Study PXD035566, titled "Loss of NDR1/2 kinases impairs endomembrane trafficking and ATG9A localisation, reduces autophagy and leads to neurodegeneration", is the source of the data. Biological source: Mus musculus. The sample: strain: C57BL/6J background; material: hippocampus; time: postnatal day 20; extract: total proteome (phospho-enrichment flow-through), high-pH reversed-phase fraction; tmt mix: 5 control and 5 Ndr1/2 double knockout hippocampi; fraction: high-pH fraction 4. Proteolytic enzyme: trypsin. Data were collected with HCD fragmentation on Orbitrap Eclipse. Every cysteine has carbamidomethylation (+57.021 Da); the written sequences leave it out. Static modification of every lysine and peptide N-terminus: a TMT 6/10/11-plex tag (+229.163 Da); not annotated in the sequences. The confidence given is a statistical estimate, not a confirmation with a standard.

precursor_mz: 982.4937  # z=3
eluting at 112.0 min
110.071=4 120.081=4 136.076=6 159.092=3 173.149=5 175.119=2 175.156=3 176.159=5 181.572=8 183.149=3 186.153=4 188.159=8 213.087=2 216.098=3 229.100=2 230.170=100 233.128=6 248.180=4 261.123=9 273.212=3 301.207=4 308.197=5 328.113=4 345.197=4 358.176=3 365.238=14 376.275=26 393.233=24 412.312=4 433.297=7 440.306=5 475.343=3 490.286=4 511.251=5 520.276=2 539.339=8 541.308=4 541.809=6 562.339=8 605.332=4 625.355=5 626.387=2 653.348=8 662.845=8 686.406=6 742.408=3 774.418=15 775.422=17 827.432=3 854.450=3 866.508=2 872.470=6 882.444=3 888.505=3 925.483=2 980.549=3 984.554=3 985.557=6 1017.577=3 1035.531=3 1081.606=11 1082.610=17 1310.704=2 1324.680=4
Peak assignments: y1 (376.275), y2 (539.339), y3 (686.406), y5 (872.470), y6 (1035.531), b2 (440.306), b3 (626.387), b8²⁺ (605.332), b9 (1324.680), b9²⁺ (662.845), b5-NH3 (866.508), b6-NH3 (980.549), b6-H2O²⁺ (490.286), b13-H2O²⁺ (882.444), a2 (412.312), internal-PDD (328.113), imm(F) (120.081), imm(Y) (136.076), imm(W) (159.092), whole tag (230.170)
Peptide call: PIWTRNPDDITNEEYGEFYK, probability 90%
Mass error: -1.9 ppm; Protein: Heat shock protein HSP 90-alpha (Hsp90aa1, P07901); Species: Mus musculus; Neutral mass: 2944.459 Da; Residues the ladder does not order: P1-I2, T4-D8, I10-E14, G16-E17